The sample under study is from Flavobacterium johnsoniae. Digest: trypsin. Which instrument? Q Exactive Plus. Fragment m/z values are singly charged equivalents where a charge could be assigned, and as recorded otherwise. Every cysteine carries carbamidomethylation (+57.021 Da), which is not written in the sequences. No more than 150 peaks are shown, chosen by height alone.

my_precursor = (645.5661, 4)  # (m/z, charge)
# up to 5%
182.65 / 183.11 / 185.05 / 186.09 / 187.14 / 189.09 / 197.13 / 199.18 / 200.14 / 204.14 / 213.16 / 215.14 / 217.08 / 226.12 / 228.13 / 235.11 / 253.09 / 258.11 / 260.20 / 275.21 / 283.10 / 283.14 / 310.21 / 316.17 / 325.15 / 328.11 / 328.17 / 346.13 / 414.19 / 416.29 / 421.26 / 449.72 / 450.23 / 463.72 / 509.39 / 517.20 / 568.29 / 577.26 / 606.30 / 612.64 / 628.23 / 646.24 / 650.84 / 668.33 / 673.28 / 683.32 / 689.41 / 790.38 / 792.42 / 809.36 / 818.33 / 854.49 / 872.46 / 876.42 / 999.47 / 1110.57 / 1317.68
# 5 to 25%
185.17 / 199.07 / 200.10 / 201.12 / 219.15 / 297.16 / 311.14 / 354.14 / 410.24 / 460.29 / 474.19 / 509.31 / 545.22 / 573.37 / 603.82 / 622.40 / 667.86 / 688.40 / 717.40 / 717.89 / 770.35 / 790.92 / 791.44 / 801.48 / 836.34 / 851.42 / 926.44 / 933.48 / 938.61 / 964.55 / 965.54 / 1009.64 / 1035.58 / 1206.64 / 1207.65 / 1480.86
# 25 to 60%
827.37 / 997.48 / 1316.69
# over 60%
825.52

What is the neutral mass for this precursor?
2578.235 Da, from (m/z − 1.00728) × 4.

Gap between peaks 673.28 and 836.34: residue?
Spacing 163.06 -> tyrosine (Y), residue mass 163.06.

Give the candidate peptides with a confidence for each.
DTEQAQYYFVQGNAYLDLANKK
Assignment confidence: 99%
Lower-ranked matches: none

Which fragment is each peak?
1316.69 y12-H2O; 964.55 y8; 1206.64 y11; 790.92 y14 2+; 667.86 y12 2+; 688.40 y6; 801.48 y7; 573.37 y5; 717.89 y13 2+ 13C; 460.29 y4; 836.34 b7; 717.40 y13 2+; 545.22 b5; 1035.58 y9; 199.07 b2-H2O; 603.82 y11 2+; 474.19 b4; 673.28 b6; 1317.68 y12-H2O 13C; 189.09 a2; 818.33 b7-H2O; 872.46 y15 2+; 328.11 b3-H2O; 275.21 y2; 346.13 b3; 217.08 b2

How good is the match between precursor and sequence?
Expected m/z 645.5658; deviation +0.5 ppm.